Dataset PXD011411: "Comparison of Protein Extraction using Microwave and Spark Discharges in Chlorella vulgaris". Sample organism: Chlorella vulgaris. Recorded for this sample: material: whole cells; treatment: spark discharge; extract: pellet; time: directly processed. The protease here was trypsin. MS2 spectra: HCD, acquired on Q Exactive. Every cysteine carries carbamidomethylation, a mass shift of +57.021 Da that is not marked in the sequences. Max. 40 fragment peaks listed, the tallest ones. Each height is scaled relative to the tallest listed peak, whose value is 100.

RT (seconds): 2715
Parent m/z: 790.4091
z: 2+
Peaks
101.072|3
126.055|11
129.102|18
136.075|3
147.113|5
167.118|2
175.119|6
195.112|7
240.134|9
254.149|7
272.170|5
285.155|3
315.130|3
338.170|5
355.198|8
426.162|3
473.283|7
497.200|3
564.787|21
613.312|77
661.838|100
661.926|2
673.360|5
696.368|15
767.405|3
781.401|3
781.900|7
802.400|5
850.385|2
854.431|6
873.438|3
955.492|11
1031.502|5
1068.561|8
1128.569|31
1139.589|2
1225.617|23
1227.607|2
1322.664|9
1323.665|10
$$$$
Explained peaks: y_1 +R 175.119 | y_4 +GLQ 473.283 | y_6 +AE 673.360 | y_7 +E 802.400 | y_8 +A 873.438 | y_10 +SA 1031.502 | y_11 +P 1128.569 | y_11++ 564.787 | y_12 +P 1225.617 | y_12++ 613.312 | y_13 +P 1322.664 | y_13++ 661.838 | b_3 +EKP 355.198 | b_2-H2O 240.134 | b_3-NH3 338.170 | parent-H2O++ 781.401 | parent-NH3++ 781.900 | PP-CO internal 167.118 | PP internal 195.112 | imm. Q 101.072 | y_13 13C 1323.665
What it could be:
1. EKPPPSAAEAEGLQR	0.99
Modified residues: none | Molecular formula: C67H110N20O24 | Calculated mass: 1578.8002 Da | Error: +2.2 ppm | Intensity explained: 76% | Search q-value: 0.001 | Protein match: Uncharacterized protein (D9Q98_003956, A0A9D4YXY1) | Species: Chlorella vulgaris | Precursor neutral mass: 1578.804 Da